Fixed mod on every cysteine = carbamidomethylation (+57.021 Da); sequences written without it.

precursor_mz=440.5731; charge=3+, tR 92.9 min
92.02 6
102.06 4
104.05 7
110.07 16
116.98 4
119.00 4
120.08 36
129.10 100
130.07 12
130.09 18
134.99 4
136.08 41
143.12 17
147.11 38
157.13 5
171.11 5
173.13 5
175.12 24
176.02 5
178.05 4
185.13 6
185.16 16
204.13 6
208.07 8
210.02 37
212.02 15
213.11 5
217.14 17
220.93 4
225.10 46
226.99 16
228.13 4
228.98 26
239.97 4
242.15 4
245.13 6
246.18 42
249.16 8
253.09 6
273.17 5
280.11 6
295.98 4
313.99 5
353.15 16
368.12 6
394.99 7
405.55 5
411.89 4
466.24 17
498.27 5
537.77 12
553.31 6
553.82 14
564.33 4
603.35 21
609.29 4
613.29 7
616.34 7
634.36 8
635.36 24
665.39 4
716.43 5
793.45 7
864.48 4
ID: SHQLIKDHDVK [0.99]
Modifications: none
Chemical formula: C57H94N18O18
Monoisotopic mass: 1318.6993 Da
Backbone bonds with an ion: 7 of 10
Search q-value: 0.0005
Protein: Glutamine synthetase (glnA, Q9HU65)
Position in protein: 5-15
Residues whose order the peaks leave open: S1-H2, I5-K6, H8-D9
Assigned peaks:
92.02 6 n/a
102.06 4 n/a
104.05 7 n/a
110.07 16 immonium H
116.98 4 n/a
119.00 4 n/a
120.08 36 n/a
129.10 100 y1-H2O
130.07 12 n/a
130.09 18 y1-NH3
134.99 4 n/a
136.08 41 n/a
143.12 17 n/a
147.11 38 y1
157.13 5 n/a
171.11 5 n/a
173.13 5 n/a
175.12 24 n/a
176.02 5 n/a
178.05 4 n/a
185.13 6 n/a
185.16 16 n/a
204.13 6 n/a
208.07 8 n/a
210.02 37 n/a
212.02 15 n/a
213.11 5 n/a
217.14 17 n/a
220.93 4 n/a
225.10 46 b2
226.99 16 n/a
228.13 4 n/a
228.98 26 n/a
239.97 4 n/a
242.15 4 n/a
245.13 6 n/a
246.18 42 y2
249.16 8 n/a
253.09 6 n/a
273.17 5 n/a
280.11 6 n/a
295.98 4 n/a
313.99 5 n/a
353.15 16 b3
368.12 6 internal DHD
394.99 7 n/a
405.55 5 n/a
411.89 4 n/a
466.24 17 b4
498.27 5 y4
537.77 12 b9 2+
553.31 6 n/a
553.82 14 n/a
564.33 4 n/a
603.35 21 n/a
609.29 4 n/a
613.29 7 y5
616.34 7 n/a
634.36 8 n/a
635.36 24 n/a
665.39 4 n/a
716.43 5 n/a
793.45 7 n/a
864.48 4 n/a

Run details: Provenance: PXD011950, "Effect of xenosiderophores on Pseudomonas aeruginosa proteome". The sample was obtained from Pseudomonas aeruginosa PAO1. Conditions of this sample: strain: PAO1; material: cell lysate; medium: iron-starvation medium. Protease for the digest: trypsin. Spectra were acquired on Q Exactive.